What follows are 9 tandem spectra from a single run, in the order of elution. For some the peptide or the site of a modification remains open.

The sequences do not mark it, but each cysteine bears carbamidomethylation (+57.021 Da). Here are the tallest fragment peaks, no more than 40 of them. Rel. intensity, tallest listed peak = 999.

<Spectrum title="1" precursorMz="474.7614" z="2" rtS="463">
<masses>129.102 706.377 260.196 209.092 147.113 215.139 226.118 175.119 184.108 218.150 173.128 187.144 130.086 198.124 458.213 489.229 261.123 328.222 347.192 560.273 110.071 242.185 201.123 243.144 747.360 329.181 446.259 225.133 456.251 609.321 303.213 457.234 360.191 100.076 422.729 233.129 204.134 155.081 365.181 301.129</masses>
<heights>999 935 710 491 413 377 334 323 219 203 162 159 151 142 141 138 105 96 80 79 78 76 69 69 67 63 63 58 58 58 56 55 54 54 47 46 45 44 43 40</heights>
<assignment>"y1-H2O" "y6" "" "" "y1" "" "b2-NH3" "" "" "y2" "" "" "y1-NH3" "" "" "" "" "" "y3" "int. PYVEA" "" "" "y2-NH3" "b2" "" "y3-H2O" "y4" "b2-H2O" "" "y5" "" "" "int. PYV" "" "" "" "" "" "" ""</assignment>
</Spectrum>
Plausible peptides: {"NKPYVEAK": 0.98}

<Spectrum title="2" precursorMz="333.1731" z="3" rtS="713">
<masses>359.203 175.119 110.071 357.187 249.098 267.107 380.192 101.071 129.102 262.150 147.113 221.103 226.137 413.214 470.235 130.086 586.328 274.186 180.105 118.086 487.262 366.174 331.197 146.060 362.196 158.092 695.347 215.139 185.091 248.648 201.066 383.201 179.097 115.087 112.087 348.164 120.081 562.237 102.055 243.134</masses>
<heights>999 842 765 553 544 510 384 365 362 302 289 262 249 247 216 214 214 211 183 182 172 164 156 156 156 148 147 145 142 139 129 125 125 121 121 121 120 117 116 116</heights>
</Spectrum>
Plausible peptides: none found

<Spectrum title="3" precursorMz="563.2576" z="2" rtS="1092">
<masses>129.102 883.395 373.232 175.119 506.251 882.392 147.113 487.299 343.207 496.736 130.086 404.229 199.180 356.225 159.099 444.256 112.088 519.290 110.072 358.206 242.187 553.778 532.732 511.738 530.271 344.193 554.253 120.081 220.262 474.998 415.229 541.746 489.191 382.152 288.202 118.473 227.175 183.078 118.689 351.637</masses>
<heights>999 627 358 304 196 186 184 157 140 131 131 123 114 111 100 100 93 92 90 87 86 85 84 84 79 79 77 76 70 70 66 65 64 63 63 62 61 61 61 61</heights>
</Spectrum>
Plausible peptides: no confident match

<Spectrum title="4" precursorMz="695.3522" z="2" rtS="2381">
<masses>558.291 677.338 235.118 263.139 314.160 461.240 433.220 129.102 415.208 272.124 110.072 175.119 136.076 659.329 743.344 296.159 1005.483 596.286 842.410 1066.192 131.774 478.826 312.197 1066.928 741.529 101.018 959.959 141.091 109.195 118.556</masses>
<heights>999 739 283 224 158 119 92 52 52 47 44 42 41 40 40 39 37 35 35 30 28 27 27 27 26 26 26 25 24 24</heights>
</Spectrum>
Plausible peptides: unassigned

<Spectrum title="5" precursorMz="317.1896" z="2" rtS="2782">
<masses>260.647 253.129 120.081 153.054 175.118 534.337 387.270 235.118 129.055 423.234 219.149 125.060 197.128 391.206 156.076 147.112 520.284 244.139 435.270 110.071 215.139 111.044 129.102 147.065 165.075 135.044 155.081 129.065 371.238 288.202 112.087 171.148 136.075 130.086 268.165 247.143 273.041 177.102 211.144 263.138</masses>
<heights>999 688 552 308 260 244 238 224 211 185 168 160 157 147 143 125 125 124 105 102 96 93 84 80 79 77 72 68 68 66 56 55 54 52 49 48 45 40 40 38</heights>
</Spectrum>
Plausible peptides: unidentified

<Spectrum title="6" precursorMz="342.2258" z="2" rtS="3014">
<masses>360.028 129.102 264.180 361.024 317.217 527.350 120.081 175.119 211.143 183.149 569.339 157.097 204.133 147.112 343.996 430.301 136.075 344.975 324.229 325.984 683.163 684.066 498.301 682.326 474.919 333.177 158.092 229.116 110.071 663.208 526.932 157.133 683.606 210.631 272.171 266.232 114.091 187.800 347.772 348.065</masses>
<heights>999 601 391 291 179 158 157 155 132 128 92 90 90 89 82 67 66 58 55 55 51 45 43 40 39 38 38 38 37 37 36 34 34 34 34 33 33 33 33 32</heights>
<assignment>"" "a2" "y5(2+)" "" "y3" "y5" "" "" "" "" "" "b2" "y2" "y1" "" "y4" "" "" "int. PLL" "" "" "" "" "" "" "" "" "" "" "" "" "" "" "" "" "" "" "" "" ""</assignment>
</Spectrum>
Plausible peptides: {"GVPLLGK": 0.90}

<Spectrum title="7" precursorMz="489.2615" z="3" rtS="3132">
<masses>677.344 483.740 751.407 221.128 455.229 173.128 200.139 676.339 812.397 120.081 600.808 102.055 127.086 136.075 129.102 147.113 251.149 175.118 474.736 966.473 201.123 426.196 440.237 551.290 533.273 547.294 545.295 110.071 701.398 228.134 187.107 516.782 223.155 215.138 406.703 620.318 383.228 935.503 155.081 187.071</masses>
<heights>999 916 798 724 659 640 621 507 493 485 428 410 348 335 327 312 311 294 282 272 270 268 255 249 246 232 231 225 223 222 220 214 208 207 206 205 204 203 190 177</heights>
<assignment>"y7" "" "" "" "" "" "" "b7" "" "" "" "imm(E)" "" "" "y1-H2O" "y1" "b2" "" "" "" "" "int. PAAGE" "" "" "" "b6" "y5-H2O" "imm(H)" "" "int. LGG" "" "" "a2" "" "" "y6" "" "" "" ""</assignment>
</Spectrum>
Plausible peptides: {"HIPAAGELGGSLSEK": 0.90}

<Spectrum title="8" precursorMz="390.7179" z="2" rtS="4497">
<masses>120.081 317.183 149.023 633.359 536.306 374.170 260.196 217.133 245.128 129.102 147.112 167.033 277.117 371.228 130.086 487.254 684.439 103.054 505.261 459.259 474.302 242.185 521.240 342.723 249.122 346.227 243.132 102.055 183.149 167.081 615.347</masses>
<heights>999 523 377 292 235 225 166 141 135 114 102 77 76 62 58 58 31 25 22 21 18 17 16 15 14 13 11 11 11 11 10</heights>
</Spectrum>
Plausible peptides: unknown

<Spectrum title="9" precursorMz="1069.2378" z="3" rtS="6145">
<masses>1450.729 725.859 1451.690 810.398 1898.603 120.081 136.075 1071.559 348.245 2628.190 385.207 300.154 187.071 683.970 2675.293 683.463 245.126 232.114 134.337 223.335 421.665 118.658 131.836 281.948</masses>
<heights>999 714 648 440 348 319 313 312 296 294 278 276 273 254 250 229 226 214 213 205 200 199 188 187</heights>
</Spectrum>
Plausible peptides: unassigned

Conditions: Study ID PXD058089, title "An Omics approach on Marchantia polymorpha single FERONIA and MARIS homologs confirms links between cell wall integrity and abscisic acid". The biological material was derived from Marchantia polymorpha. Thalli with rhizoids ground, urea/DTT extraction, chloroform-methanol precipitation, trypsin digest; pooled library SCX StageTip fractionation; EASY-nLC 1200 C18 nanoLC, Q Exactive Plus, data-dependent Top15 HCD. Digest: trypsin. Acquired on Q Exactive Plus with HCD.